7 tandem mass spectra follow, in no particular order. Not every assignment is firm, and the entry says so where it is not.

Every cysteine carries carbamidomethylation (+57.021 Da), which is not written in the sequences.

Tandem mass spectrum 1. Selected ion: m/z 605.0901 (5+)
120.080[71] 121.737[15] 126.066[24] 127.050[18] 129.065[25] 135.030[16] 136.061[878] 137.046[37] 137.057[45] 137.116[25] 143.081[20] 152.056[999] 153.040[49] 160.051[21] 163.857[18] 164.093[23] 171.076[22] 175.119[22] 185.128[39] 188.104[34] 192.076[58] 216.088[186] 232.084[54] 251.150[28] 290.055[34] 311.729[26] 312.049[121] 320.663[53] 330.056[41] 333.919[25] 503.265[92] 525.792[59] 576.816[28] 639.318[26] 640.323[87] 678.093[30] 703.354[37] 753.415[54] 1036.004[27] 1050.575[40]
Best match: no confident match

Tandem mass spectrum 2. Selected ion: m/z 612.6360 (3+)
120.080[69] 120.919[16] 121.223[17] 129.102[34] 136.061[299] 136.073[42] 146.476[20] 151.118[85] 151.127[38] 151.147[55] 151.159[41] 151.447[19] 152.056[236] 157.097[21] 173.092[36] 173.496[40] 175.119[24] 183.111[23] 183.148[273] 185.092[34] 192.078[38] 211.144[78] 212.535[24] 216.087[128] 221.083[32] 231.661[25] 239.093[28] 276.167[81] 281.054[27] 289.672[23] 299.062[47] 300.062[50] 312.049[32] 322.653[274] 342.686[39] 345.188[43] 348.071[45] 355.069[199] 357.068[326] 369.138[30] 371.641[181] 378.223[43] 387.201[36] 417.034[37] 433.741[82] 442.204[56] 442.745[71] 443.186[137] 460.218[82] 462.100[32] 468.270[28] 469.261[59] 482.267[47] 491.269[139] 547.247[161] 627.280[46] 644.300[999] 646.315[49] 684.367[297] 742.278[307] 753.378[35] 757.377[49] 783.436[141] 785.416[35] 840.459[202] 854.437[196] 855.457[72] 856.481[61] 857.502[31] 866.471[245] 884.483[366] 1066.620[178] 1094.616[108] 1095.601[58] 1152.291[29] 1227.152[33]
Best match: IGRIEDVTPIPSDS(ph)TR, probability 90%
Fragment matches: y1 (175.119), y2 (276.167), y6 (742.278), y6++ (371.641), b6 (684.367), b6++ (342.686), b7 (783.436), b8 (884.483), b8++ (442.745), b9++ (491.269), b10 (1094.616), y3-H3PO4 (345.188), y4-H3PO4 (460.218), y5-H3PO4 (547.247), y6-H3PO4 (644.300), y6-H3PO4++ (322.653), y7-H3PO4 (757.377), y8-H3PO4 (854.437), b8-H2O (866.471), b8-H2O++ (433.741), b9-H2O++ (482.267), a8 (856.481), a10 (1066.620), internal-PS-CO (157.097), internal-PI-CO (183.148), internal-PS (185.092), internal-PI (211.144)

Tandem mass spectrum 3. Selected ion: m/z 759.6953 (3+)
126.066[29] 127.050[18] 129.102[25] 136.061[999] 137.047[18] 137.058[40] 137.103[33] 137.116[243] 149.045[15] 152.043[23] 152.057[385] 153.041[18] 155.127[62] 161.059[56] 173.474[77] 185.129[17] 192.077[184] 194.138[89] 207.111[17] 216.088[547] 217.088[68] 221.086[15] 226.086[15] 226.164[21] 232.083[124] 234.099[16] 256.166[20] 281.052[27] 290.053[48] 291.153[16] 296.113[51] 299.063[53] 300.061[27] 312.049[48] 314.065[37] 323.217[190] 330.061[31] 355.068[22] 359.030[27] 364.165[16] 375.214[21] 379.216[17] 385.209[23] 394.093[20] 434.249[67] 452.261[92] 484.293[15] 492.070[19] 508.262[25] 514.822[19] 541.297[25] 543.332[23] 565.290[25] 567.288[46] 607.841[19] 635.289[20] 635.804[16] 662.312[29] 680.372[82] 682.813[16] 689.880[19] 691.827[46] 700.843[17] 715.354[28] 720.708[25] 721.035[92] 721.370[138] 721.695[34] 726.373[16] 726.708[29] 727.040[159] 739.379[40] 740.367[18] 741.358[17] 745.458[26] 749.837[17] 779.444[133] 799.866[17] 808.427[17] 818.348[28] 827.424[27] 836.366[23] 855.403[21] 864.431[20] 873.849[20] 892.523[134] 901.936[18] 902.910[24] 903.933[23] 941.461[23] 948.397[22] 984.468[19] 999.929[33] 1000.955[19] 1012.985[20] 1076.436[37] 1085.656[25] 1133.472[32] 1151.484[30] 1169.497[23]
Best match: K(+8)GNAEGSS(ph)DEEGK(+8)LVIDEPAK(+8), probability 75%; or K(+8)GNAEGS(ph)SDEEGK(+8)LVIDEPAK(+8), probability 25%
The peaks do not settle the modification site.
Fragment matches for the leading candidate: y1 (155.127), y2 (226.164), y3 (323.217), y4 (452.261), y5 (567.288), y6 (680.372), y7 (779.444), y8 (892.523), y9++ (514.822), y10 (1085.656), y10++ (543.332), b2 (194.138), b4 (379.216), b5 (508.262), b6 (565.290), b14++ (749.837), y1-H2O (137.116), y4-H2O (434.249), y13-NH3++ (721.370), b3-NH3 (291.153), b7-NH3 (635.289), b9-H3PO4 (836.366), b12-H3PO4 (1151.484), b14-H3PO4++ (700.843), b17-H3PO4++ (864.431), b20-H3PO4++ (1012.985), prec-H3PO4+++ (727.040)

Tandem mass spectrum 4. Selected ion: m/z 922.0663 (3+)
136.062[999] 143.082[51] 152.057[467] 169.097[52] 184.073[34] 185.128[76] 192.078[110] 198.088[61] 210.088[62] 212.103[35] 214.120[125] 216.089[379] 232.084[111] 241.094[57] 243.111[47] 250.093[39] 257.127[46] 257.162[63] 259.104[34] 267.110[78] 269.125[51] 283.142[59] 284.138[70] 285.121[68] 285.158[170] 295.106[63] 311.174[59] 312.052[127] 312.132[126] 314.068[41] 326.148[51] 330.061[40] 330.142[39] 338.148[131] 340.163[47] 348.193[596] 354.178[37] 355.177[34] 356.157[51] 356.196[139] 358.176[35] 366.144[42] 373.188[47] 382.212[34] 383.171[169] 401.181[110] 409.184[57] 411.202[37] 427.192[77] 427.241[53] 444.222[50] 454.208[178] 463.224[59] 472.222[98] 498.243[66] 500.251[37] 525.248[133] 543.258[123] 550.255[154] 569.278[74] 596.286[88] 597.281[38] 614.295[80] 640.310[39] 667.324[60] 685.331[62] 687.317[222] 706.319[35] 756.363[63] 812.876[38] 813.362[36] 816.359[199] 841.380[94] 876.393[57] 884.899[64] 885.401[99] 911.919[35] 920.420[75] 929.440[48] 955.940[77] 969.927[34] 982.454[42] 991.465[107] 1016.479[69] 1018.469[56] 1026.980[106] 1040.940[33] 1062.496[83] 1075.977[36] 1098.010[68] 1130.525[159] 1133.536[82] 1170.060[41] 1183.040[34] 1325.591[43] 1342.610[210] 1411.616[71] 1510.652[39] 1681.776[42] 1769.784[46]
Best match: GGGSAAAAAAAAASGGGVS(ph)PDNSIEHSDYR(+10), probability 99%
Fragment matches: y1 (185.128), y2 (348.193), y3 (463.224), y4 (550.255), y5 (687.317), y6 (816.359), y7 (929.440), y8 (1016.479), y9 (1130.525), y11 (1342.610), y21++ (1075.977), y28++ (1325.591), b4 (259.104), b5 (330.142), b6 (401.181), b7 (472.222), b8 (543.258), b9 (614.295), b10 (685.331), b11 (756.363), y12-H3PO4 (1411.616), y12-H3PO4++ (706.319), y15-H3PO4++ (812.876), y16-H3PO4 (1681.776), y16-H3PO4++ (841.380), y17-H3PO4++ (884.899), y18-H3PO4++ (920.420), y19-H3PO4++ (955.940), y20-H3PO4++ (991.465), y21-H3PO4++ (1026.980), y22-H3PO4++ (1062.496), y23-H3PO4++ (1098.010), y24-H3PO4++ (1133.536), b4-H2O (241.094), b5-H2O (312.132), b6-H2O (383.171), b7-H2O (454.208), b8-H2O (525.248), b9-H2O (596.286), b10-H2O (667.324), a6 (373.188), a7 (444.222), internal-AA (143.082), internal-AAA (214.120), internal-EH (267.110), internal-AAAA (285.158), b9-H2O isotope (597.281), y17-H3PO4++ isotope (885.401)

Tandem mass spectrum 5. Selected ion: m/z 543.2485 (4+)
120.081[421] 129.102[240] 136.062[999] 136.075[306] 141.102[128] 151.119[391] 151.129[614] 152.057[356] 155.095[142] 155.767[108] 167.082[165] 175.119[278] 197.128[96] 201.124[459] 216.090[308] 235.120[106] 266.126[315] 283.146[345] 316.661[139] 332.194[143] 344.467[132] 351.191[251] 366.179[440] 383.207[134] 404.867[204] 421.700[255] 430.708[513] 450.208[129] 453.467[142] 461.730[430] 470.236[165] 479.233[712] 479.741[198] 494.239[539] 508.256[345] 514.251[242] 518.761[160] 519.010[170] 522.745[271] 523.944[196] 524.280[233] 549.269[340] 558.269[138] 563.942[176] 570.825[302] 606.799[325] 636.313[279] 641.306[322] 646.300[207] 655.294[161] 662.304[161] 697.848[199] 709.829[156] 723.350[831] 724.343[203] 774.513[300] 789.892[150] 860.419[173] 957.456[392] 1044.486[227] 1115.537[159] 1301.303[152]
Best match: DLHQPSLS(ph)PASPHSQGFER, probability 98%
Fragment matches: y1 (175.119), y4 (508.256), y5 (636.313), y6 (723.350), y7 (860.419), y7++ (430.708), y8 (957.456), y8++ (479.233), y9 (1044.486), y9++ (522.745), y10 (1115.537), y10++ (558.269), y11++ (606.799), y11+++ (404.867), b3 (366.179), b4 (494.239), b13++ (724.343), y7-H2O++ (421.700), y8-H2O++ (470.236), y9-NH3++ (514.251), y10-H2O++ (549.269), y12-H3PO4++ (641.306), y13-H3PO4++ (697.848), y15-H3PO4++ (789.892), a2 (201.124), prec-H3PO4++++ (518.761), internal-PH (235.120), internal-HQ (266.126), internal-HQPS (450.208), imm. F (120.081), y8++ isotope (479.741), prec-H3PO4++++ isotope (519.010)

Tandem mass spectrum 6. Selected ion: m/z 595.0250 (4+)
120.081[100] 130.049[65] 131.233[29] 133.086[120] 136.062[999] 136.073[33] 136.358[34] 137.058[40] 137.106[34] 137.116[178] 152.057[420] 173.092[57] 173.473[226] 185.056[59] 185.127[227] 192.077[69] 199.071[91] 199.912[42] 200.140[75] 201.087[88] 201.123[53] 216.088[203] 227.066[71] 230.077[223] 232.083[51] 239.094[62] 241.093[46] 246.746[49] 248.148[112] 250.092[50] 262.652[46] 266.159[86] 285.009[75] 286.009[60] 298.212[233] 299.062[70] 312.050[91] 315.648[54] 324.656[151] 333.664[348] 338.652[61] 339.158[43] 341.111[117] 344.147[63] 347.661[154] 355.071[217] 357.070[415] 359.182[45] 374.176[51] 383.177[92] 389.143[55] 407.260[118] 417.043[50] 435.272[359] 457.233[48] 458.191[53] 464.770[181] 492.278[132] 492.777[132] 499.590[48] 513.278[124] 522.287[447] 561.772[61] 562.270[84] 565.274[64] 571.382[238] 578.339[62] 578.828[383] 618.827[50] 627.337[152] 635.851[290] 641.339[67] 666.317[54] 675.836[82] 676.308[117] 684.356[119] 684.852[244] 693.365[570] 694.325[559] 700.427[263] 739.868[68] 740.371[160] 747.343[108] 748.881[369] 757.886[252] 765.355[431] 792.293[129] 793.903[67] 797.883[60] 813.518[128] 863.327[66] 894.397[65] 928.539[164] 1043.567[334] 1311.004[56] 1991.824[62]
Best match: K(+8)ETES(ph)EAEDNLDDLEK(+8)HLR(+10), probability 50%; or K(+8)ET(ph)ESEAEDNLDDLEK(+8)HLR(+10), probability 50%
The peaks do not settle the modification site.
Fragment matches for the leading candidate: y1 (185.127), y2 (298.212), y3 (435.272), y4 (571.382), y5 (700.427), y6 (813.518), y6++ (407.260), y7 (928.539), y7++ (464.770), y8 (1043.567), y8++ (522.287), y9++ (578.828), y10++ (635.851), y11++ (693.365), y12++ (757.886), b2 (266.159), b6 (792.293), b7 (863.327), y8-H2O++ (513.278), y10-NH3++ (627.337), y11-H2O++ (684.356), y11-NH3++ (684.852), y12-H2O++ (748.881), b2-H2O (248.148), b5-H3PO4 (565.274), b6-H3PO4 (694.325), b6-H3PO4++ (347.661), b7-H3PO4 (765.355), b7-H3PO4++ (383.177), b8-H3PO4 (894.397), internal-EA-CO (173.092), internal-EA (201.087), internal-DN (230.077), internal-LDD (344.147), internal-LDDL (457.233), internal-DNLD (458.191)

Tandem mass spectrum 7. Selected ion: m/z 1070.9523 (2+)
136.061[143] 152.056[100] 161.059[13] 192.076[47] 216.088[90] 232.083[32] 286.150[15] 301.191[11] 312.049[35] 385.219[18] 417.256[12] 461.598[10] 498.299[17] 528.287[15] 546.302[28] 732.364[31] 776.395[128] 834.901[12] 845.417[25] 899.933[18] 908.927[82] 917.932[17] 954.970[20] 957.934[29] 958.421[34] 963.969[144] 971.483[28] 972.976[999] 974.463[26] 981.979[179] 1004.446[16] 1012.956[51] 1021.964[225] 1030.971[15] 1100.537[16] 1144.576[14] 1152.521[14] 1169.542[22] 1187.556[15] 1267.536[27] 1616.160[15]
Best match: REVLYDS(ph)EGLS(ph)GEERGGK, probability 99%
Fragment matches: y4 (417.256), y5 (546.302), y7 (732.364), b2 (286.150), b3 (385.219), b4 (498.299), b6 (776.395), y5-H2O (528.287), y10-H3PO4 (971.483), y11-H3PO4 (1100.537), y12-H3PO4 (1267.536), b7-H3PO4 (845.417), b8-H3PO4 (974.463), b10-H3PO4 (1144.576), prec-H3PO4++ (1021.964)

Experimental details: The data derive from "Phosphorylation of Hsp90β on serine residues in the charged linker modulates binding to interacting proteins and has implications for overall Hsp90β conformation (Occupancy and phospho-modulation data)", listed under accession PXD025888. Organism of origin: Homo sapiens. MS used: Orbitrap Fusion.